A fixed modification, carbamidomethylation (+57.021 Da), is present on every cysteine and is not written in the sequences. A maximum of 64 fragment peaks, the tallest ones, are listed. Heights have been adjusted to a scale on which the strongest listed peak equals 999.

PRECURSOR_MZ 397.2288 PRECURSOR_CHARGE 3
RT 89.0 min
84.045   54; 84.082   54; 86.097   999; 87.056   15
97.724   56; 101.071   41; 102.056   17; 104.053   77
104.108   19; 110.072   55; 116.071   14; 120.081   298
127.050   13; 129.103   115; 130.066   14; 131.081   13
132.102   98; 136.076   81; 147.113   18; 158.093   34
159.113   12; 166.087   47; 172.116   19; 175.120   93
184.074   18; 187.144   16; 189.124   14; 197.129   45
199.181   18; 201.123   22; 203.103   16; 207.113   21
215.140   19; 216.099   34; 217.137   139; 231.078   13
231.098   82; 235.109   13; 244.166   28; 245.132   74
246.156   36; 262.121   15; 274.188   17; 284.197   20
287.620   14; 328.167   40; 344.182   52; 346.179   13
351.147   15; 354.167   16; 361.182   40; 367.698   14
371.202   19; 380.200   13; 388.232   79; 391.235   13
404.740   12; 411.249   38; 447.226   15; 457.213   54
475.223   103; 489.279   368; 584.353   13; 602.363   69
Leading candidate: MITEIITNVR (0.99)
Elemental formula: C51H92N14O16S | Calculated monoisotopic mass: 1188.6536 Da | Matched intensity: 65% | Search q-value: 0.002 | Protein: Vitellogenin (NEMVEDRAFT_v1g205229, A7S177) | Precursor neutral mass: 1188.665 Da | Order not fixed by the main ion series: M1-I2
Assigned peaks: imm. E-H2O (84.045); imm. L/I (86.097); imm. N (87.056); imm. E (102.056); imm. M (104.053); y1-NH3+ (158.093); y1+ (175.120); IT-CO internal (187.144); IT-H2O internal (197.129); TE-CO internal (203.103); IT internal (215.140); TN internal (216.099); a2+ (217.137); TE internal (231.098); b2+ (245.132); y2+ (274.188); b3-H2O+ (328.167); ITE internal (344.182); b3+ (346.179); y3-NH3+ (371.202); y3+ (388.232); a4+ (447.226); b4-H2O+ (457.213); b4+ (475.223); y4+ (489.279); y5-H2O+ (584.353); y5+ (602.363)

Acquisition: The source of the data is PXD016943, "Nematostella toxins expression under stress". Sample organism: Nematostella vectensis. The sample was digested using trypsin. Spectra from Q Exactive, fragmentation method HCD.